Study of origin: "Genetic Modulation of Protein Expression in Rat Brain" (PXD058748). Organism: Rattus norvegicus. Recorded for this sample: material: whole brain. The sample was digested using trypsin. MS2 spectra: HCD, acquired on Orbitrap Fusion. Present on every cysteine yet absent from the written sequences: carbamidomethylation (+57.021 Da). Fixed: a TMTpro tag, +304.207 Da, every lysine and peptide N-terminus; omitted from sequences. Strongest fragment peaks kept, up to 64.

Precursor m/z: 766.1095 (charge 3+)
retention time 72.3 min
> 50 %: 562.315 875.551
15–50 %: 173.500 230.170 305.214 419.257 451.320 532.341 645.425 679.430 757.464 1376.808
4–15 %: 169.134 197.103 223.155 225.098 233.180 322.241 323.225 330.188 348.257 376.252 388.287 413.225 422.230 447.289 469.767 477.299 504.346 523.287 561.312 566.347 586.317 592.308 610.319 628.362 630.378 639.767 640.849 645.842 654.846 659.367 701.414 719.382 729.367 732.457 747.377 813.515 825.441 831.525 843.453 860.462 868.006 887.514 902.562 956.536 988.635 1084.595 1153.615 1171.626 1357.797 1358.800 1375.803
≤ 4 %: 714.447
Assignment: AADPPSLQSHIPVLDK
Confidence in the match: secure
PTMs: only the fixed ones | Chemical formula: C91[13C]14H172N22[15N]4O30 | Calculated monoisotopic mass: 2295.3084 Da | Explained intensity: 52% | Bond coverage: 13 of 15 | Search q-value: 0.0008 | Neutral mass: 2295.307 Da | Residues the ladder does not order: P5-S6, P12-V13
Ions assigned:
mz,ion
451.320,y1
566.347,y2
679.430,y3
875.551,y5
988.635,y6
868.006,y13^2
376.252,b1
447.289,b2
562.315,b3
659.367,b4
843.453,b6
956.536,b7
1084.595,b8
1171.626,b9
654.846,b10^2
825.441,b6-18
1153.615,b9-18
645.842,b10-18^2
348.257,a1
197.103,internal SH-28
225.098,internal SH
523.287,internal PPSLQ
610.319,internal PPSLQS
305.214,tag ion